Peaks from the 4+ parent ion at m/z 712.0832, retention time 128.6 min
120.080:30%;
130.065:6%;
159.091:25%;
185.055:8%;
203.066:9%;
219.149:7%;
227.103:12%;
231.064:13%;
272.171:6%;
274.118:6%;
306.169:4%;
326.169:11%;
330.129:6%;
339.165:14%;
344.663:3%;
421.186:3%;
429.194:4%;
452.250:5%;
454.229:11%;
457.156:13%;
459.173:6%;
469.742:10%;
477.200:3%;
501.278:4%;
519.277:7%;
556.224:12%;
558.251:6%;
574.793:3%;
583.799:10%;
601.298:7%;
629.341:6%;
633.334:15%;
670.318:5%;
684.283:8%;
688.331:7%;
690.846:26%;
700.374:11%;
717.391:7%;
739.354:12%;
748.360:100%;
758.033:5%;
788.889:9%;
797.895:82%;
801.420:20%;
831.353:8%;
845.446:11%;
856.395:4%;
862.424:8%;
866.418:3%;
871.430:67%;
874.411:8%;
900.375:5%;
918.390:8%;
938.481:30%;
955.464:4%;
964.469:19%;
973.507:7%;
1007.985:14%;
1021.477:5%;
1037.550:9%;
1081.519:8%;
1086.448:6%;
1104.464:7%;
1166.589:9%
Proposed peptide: DDPEVQFSWFVDDVEVHTAQTQPR (99%)
Modifications: none | Formula: C126H181N33O43 | Theoretical neutral mass: 2844.2991 Da | Backbone bonds with an ion: 19 of 23
Identified fragments:
mz,ion
120.080,Imm-F
159.091,Imm-W
203.066,a2+
227.103,internal-PE
231.064,b2+
272.171,y2+
274.118,internal-SW
306.169,y5-H2O++
326.169,internal-PEV
330.129,internal-VDD
421.186,internal-FSW
454.229,internal-PEVQ
457.156,b4+
459.173,internal-DDVE
469.742,y8++
477.200,internal-FVDD
501.278,y4+
519.277,y9++
556.224,b5+
574.793,y10-H2O++
583.799,y10++
601.298,internal-PEVQF
629.341,y5+
633.334,y11++
684.283,b6+
688.331,internal-PEVQFS
690.846,y12++
700.374,y6+
739.354,y13-H2O++
748.360,y13++
788.889,y14-H2O++
797.895,y14++
801.420,y7+
831.353,b7+
862.424,y15-H2O++
871.430,y15++
900.375,b8-H2O+
918.390,b8+
938.481,y8+
955.464,y16-H2O++
964.469,y16++
1007.985,y17++
1037.550,y9+
1081.519,y18++
1086.448,b9-H2O+
1104.464,b9+
1166.589,y10+

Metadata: Proteins were subjected to digestion with trypsin. Source instrument: LTQ Orbitrap Elite.